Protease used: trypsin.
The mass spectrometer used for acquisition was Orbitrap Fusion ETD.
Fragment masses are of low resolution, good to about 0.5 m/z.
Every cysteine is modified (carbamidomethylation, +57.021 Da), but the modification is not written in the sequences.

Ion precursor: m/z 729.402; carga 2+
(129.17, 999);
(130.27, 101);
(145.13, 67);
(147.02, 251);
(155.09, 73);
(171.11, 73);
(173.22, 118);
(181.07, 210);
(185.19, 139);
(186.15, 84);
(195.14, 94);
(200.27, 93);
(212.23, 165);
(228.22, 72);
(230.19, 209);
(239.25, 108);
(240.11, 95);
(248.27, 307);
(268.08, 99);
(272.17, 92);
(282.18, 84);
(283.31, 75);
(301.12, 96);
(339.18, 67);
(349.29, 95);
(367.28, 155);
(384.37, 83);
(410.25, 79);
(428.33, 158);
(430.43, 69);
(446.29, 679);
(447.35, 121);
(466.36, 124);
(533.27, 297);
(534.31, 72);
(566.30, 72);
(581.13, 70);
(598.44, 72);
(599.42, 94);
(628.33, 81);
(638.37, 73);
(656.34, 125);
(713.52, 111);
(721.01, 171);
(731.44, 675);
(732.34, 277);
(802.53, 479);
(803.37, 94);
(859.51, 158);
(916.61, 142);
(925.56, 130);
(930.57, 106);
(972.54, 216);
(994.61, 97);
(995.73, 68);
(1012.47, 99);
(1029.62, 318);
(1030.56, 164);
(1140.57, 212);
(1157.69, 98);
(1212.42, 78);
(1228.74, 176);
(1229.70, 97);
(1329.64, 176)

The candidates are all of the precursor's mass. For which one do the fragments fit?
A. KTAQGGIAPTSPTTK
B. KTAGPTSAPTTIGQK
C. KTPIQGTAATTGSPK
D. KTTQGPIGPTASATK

Option A: KTAQGGIAPTSPTTK.

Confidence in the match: 0.99
Annotation: y(1)-H2O = 129.17; y(1) = 147.02; b(2)-H2O = 212.23; b(2) = 230.19; y(2) = 248.27; b(3) = 301.12; y(3) = 349.29; y(4)-H2O = 428.33; y(4) = 446.29; y(4) M+1 = 447.35; y(5) = 533.27; y(5) M+1 = 534.31; b(7)-H2O = 638.37; b(7) = 656.34; y(7) = 731.44; y(7) M+1 = 732.34; y(8) = 802.53; y(8) M+1 = 803.37; b(10) = 925.56; y(10) = 972.54; b(11)-H2O = 994.61; b(11)-H2O M+1 = 995.73; b(11) or y(11)-NH3 = 1012.47; y(11) = 1029.62; y(11) M+1 = 1030.56; y(12)-NH3 = 1140.57; y(12) = 1157.69; y(13) = 1228.74; y(13) M+1 = 1229.70; y(14) = 1329.64